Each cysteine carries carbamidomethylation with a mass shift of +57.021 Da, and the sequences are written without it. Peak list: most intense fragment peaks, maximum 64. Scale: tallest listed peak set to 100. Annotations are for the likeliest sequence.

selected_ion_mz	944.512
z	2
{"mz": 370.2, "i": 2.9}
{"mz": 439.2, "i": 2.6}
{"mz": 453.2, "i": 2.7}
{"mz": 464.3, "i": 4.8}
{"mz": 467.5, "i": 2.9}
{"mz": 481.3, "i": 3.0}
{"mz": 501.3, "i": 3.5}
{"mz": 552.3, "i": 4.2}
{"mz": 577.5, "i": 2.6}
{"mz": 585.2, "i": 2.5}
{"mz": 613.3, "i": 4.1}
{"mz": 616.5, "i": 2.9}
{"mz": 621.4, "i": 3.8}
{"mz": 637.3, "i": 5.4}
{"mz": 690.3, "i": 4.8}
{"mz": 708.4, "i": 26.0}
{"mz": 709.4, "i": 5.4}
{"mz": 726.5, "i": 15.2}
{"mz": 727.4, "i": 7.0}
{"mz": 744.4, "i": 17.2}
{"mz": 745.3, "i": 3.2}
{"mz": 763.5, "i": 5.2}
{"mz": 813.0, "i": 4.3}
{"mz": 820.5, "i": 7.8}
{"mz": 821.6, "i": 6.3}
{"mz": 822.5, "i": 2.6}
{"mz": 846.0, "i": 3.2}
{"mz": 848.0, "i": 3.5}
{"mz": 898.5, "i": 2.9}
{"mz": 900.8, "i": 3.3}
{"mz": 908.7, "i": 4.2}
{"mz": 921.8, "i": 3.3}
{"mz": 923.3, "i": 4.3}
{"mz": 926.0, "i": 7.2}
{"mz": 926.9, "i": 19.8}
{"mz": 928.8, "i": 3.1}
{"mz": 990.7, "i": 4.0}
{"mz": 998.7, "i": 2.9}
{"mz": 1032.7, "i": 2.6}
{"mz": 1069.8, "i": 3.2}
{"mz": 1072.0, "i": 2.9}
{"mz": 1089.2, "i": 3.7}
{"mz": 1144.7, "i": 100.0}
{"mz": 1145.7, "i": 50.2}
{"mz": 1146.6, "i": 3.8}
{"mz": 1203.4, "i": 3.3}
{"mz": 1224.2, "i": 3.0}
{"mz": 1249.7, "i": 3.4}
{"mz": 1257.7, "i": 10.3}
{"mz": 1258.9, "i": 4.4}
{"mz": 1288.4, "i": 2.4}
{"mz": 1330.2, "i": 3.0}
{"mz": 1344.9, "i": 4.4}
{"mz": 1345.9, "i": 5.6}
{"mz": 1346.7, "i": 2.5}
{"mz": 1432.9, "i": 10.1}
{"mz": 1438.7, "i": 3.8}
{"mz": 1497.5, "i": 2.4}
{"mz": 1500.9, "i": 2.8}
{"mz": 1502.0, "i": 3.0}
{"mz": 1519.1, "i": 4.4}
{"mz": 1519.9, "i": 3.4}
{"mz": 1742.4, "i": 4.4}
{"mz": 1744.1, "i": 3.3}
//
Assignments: 439.2 (b_6-H2O), 501.3 (y_5), 613.3 (b_8-H2O), 616.5 (y_6), 726.5 (b_9-H2O), 744.4 (b_9), 745.3 (b_9 13C), 763.5 (y_7), 820.5 (y_8), 898.5 (b_11), 990.7 (y_10), 1144.7 (y_12), 1145.7 (y_12 13C), 1257.7 (y_13), 1258.9 (y_13 13C), 1344.9 (y_14)
First choice: GAVAASSSLPGGLGFDIAAVK (0.90)
Modified residues: none
Molecular formula: C84H138N22O27
Calculated mass: 1887.0102 Da
Intensity explained: 52%
Cleavages seen: 8 of 20
Measured neutral mass: 1887.009 Da

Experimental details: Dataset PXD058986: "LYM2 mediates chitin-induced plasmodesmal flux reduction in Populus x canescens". Sample species: Populus tremula x Populus alba. Conditions of this sample: strain: INRA 717-1B4; material: leaf; extract: chitin bead affinity pull-down, SDS-PAGE gel slice in-gel tryptic digest. The digesting enzyme was trypsin. MS used: LTQ Orbitrap Velos. Fragments were measured at unit resolution, so match them within 0.5 m/z.